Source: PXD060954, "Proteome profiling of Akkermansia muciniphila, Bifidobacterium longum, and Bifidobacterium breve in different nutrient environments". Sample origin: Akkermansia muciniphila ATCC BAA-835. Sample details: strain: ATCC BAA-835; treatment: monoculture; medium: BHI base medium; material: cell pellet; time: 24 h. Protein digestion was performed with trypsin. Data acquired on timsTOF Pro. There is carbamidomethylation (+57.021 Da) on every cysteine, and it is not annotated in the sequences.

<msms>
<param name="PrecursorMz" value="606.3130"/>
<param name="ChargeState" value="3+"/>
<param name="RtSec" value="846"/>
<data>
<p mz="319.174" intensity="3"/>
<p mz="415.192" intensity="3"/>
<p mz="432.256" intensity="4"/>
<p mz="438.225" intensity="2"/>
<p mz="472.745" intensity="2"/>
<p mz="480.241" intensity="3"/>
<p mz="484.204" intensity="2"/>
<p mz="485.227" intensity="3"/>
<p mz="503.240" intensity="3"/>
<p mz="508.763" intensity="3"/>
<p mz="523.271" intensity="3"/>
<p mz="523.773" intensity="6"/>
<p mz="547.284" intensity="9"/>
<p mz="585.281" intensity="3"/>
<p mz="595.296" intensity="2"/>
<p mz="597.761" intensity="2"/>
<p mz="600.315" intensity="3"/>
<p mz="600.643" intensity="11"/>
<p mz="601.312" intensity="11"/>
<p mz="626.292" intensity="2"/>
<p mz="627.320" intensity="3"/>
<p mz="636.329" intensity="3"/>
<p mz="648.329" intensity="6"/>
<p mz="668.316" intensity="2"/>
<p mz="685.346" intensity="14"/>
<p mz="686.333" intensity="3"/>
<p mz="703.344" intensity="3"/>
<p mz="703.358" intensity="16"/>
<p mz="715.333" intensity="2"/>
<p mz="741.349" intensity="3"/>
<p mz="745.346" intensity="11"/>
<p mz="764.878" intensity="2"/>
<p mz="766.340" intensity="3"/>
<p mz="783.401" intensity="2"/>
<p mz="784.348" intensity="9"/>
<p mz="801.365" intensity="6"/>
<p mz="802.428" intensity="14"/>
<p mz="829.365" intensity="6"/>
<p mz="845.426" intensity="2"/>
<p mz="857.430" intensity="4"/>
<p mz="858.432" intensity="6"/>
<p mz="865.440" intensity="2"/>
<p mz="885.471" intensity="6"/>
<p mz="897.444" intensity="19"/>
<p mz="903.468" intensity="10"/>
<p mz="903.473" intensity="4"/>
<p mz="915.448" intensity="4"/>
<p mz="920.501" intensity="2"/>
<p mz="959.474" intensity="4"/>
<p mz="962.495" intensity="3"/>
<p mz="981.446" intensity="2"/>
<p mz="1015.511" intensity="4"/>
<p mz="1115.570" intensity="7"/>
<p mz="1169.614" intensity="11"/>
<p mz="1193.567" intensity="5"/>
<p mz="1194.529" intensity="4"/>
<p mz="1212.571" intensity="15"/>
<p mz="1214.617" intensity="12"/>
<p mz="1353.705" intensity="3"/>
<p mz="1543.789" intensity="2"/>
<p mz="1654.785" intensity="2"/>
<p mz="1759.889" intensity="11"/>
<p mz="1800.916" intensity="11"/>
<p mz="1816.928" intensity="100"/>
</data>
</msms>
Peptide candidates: unassigned
Precursor neutral mass: 1815.917 Da